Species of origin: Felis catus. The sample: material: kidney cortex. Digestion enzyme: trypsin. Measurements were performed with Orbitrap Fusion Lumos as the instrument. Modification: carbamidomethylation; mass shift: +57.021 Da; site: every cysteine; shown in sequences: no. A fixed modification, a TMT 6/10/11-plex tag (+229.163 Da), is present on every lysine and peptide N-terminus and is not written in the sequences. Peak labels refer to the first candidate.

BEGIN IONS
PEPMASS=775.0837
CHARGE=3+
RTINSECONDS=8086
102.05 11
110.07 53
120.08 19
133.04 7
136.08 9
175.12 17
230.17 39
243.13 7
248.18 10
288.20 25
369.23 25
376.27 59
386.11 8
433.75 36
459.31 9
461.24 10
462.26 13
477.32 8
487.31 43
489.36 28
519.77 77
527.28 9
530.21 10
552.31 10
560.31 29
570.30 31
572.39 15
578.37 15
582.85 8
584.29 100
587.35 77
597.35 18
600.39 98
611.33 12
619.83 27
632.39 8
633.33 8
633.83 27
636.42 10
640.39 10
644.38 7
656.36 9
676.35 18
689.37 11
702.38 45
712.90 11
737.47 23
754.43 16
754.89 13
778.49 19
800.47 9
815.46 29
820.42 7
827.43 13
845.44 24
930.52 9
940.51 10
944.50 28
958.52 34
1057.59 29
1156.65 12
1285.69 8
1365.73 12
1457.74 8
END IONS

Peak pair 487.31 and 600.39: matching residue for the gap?
The spacing of 113.08 matches leucine or isoleucine (L/I), whose residue mass is 113.08.

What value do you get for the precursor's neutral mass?
The calculation (m/z − 1.00728) × 3 returns 2322.229 Da.

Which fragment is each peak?
- y(1), 175.12
- y(2), 288.20
- y(5), 587.35
- y(6), 702.38
- y(7), 815.46
- y(8), 944.50
- y(9), 1057.59
- y(10), 1156.65
- y(11), 1285.69
- y(13), 1457.74
- b(3), 487.31
- b(4), 600.39
- b(5)^2, 369.23
- b(6)^2, 433.75
- b(7)^2, 462.26
- b(8)^2, 519.77
- b(9)^2, 584.29
- b(10)^2, 633.83
- b(12)^2, 754.89
- a(3), 459.31
- a(4), 572.39
- internal LE, 243.13
- imm(E), 102.05
- imm(H), 110.07
- cleaved tag, 230.17

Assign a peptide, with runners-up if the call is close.
1. SGLLHEGDEVLEIN(+0.98)GIEIR - 99%

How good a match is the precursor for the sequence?
The m/z should be 775.0829 in theory, so the error is +1.0 ppm.

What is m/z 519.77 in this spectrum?
m/z 519.77 represents b(8)^2, namely the first 8 residues (SGLLHEGD), charge 2+.

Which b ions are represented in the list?
b3, b4, b5, b6, b7, b8, b9, b10 and b12.